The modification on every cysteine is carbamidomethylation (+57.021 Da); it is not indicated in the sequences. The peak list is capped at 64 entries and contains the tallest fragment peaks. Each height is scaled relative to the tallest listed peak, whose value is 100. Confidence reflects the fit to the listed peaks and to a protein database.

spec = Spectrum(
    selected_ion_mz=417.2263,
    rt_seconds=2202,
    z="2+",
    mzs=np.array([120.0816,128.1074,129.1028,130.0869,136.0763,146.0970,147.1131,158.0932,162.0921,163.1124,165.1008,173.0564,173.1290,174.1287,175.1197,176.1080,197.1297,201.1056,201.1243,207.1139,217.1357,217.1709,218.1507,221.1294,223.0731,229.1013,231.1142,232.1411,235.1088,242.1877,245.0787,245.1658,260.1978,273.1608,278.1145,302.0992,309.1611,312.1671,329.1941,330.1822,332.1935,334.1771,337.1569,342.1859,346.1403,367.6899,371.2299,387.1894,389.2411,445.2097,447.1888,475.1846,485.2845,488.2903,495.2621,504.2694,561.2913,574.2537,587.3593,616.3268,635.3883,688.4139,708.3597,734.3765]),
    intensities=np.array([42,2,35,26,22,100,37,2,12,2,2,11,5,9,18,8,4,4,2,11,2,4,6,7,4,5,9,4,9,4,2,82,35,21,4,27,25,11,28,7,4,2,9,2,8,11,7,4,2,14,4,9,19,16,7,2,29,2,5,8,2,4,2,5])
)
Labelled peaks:
  147.1131 y1 +K
  260.1978 y2 +L
  346.1403 b3 +(-17.03)-QSF
  475.1846 b4 +E
  574.2537 b5 +V
  129.1028 y1-H2O
  130.0869 y1-NH3
  242.1877 y2-H2O
  447.1888 a4
  120.0816 imm F
Rank 1: (-17.03)-QSFEVLK [0.85]; alternatively VTQDELK picked at isotope +1 [0.05]
The fragments do not clearly separate these candidates.
Precursor error: +6.0 ppm; Intensity explained: 24%; Cleavages seen: 4 of 6; Source protein: Ribosomal RNA processing protein 1 homolog B (RRP1B, Q14684); Protein positions: 127-133; Neutral mass: 832.438 Da

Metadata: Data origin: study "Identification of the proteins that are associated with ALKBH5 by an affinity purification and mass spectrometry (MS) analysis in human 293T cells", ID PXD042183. Sample species: Homo sapiens. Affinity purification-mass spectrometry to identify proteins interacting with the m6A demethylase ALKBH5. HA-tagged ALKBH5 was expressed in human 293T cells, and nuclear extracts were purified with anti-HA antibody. Recorded for this sample: strain: HEK293T; material: nuclear extract; genotype: overexpression of HA-tagged ALKBH5; treatment: anti-HA affinity purification (bait HA-ALKBH5); medium: DMEM with 10% fetal bovine serum; extract: anti-HA immunoprecipitate, in-gel. The proteins underwent trypsin digestion. Spectra were recorded on Q Exactive using HCD fragmentation.